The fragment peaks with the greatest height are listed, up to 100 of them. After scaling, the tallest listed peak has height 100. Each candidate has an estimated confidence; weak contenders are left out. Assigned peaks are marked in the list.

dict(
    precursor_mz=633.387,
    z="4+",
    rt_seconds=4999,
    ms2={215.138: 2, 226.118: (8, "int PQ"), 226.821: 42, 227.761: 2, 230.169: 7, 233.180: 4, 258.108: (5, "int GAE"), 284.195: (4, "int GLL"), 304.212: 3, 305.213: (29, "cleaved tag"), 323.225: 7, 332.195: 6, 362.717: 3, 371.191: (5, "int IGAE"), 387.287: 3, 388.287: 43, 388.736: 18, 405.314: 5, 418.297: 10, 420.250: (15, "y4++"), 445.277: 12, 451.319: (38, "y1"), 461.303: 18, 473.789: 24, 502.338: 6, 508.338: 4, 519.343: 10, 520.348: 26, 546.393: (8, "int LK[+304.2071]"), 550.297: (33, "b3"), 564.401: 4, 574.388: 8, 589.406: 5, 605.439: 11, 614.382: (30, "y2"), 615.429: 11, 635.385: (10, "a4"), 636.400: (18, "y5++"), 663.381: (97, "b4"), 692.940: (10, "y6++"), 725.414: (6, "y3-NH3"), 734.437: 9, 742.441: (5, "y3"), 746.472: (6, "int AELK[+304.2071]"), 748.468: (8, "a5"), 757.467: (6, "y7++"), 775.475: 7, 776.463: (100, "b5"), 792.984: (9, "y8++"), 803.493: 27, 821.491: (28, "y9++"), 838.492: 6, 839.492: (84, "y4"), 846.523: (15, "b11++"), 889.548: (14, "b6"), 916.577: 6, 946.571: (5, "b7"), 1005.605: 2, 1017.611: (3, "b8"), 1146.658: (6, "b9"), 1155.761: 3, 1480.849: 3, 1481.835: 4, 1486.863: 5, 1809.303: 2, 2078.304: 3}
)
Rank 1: [+304.2071]-GMGLLIGAELK[+304.2071]PQYK[+304.2071] (99%)
Mods: a TMTpro tag on the N-terminus, a TMTpro tag on K11 and a TMTpro tag on K15; Intensity explained: 62%; Cleavages seen: 12 of 14; Neutral mass: 2529.519 Da

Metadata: enzyme=trypsin. Data were collected on Orbitrap Fusion Lumos.